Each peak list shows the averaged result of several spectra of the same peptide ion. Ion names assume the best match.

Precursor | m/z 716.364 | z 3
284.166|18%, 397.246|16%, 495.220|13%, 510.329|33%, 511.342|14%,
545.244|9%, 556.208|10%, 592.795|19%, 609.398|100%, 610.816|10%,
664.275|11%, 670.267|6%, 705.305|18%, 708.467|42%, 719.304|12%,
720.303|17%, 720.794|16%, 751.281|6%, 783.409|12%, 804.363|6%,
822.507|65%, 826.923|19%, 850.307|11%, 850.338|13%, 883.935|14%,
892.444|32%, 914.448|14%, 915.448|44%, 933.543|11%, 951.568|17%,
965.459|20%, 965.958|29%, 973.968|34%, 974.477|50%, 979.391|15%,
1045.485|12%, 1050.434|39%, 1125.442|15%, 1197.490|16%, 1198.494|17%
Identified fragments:
m/z 284.166: y2
m/z 397.246: y3
m/z 510.329: y4
m/z 609.398: y5
m/z 708.467: y6
m/z 822.507: y7
m/z 783.409: y13 2+
m/z 826.923: y14 2+
m/z 892.444: y15 2+
m/z 973.968: y16 2+
m/z 495.220: b4
m/z 719.304: b6
m/z 850.338: b7
m/z 979.391: b8
m/z 1050.434: b9
m/z 1197.490: b10
m/z 720.303: b12 2+
m/z 933.543: y8-NH3
m/z 883.935: y15-NH3 2+
m/z 965.459: y16-NH3 2+
m/z 720.794: b12 2+ M+1
m/z 965.958: y16-NH3 2+ M+1
m/z 974.477: y16 2+ M+1
m/z 1198.494: b10 M+1
First choice: SLYMSHMEAFQNVVLLHK [99%]
Modifications: none; Chemical formula: C97H151N25O26S2; Calculated mass: 2146.0704 Da; Explained intensity: 74%; Bonds covered: 15 of 17

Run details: The sample analysed here came from Zea mays. Dissociation method: CID.